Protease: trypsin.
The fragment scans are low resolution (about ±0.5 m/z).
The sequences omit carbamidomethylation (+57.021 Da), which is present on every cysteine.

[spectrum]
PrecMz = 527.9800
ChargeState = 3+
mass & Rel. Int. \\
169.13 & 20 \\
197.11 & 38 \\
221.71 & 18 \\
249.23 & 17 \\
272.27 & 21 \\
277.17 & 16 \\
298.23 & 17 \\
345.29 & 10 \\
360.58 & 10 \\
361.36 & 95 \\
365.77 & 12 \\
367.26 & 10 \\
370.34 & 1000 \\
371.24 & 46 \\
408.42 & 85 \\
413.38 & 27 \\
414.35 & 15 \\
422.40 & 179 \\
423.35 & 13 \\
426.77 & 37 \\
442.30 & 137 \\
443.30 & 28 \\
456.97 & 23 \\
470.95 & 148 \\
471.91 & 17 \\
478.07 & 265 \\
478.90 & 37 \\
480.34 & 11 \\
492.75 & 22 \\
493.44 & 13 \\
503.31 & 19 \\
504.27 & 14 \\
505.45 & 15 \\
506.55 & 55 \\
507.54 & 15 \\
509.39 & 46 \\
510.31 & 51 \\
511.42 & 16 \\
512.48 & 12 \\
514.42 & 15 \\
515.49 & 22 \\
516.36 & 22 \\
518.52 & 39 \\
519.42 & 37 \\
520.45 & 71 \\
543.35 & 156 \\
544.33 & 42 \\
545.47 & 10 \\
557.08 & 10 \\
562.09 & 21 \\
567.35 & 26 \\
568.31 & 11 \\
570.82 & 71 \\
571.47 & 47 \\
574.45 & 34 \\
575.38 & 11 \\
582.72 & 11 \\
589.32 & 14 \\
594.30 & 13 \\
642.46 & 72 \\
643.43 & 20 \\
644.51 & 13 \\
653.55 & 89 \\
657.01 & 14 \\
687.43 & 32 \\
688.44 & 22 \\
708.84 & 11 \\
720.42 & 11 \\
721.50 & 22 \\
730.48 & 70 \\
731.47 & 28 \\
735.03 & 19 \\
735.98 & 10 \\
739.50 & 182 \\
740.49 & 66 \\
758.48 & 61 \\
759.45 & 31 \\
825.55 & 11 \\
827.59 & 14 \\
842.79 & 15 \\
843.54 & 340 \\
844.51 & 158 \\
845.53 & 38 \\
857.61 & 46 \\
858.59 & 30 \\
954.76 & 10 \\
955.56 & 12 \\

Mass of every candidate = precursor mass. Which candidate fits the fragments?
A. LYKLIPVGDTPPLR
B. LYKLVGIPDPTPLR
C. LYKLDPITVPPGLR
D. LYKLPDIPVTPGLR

D, peptide LYKLPDIPVTPGLR. Matched ions (b and y): 8 for A, 6 for B, 16 for C and 21 for D.

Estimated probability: 0.99
Labelled peaks: 272.27 y5++, 361.36 y7-H2O++, 370.34 y7++, 422.40 b7++, 426.77 y8++, 442.30 y4, 443.30 y4 isotope, 470.95 b8++, 518.52 b4, 520.45 b9++, 543.35 y5, 544.33 y5 isotope, 570.82 b10++, 642.46 y6, 643.43 y6 isotope, 653.55 y12++, 721.50 y7-H2O, 730.48 b6, 731.47 b6 isotope, 739.50 y7, 740.49 y7 isotope, 843.54 b7, 844.51 b7 isotope